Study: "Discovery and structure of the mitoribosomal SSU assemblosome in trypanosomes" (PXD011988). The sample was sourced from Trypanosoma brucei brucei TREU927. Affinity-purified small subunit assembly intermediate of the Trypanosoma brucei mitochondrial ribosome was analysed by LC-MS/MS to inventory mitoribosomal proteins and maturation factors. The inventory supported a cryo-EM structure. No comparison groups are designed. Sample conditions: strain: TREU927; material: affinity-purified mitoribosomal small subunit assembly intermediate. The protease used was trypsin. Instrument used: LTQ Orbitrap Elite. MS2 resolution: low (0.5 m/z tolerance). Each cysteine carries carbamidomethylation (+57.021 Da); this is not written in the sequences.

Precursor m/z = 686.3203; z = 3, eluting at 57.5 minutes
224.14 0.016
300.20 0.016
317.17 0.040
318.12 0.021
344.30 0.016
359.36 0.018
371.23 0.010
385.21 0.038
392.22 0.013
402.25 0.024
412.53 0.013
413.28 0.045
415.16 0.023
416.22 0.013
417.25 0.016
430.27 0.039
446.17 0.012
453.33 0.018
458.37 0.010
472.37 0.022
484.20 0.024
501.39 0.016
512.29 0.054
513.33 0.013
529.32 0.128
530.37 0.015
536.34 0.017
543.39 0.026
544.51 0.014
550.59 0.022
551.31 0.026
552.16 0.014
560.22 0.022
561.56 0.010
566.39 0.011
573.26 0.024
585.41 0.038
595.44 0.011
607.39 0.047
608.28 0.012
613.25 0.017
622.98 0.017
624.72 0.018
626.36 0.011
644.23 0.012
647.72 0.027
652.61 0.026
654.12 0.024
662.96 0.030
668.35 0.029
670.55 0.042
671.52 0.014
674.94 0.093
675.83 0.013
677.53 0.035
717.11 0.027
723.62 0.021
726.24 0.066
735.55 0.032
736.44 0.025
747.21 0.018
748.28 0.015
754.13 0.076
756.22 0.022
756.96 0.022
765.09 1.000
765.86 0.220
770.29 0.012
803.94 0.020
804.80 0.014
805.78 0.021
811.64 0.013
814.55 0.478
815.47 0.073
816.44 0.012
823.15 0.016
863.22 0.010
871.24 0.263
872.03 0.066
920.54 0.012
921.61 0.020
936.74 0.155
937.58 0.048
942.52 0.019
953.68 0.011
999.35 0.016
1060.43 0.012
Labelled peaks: 607.39 y5, 735.55 y6, 765.09 y13²⁺, 814.55 y14²⁺, 871.24 y15²⁺, 936.74 y16²⁺, 317.17 b3, 430.27 b4, 529.32 b5, 413.28 b4-NH3, 512.29 b5-NH3, 402.25 a4, 513.33 b5-NH3+i, 530.37 b5+i, 608.28 y5+i
Rank 1: ANMLVPEANSSWQGDFIR and a sodium ion in place of a proton (+21.982 Da), position not fixed by the fragments
Match probability: 0.90
Lower-ranked matches: none found
Species: Trypanosoma brucei
Observed mass: 2055.939 Da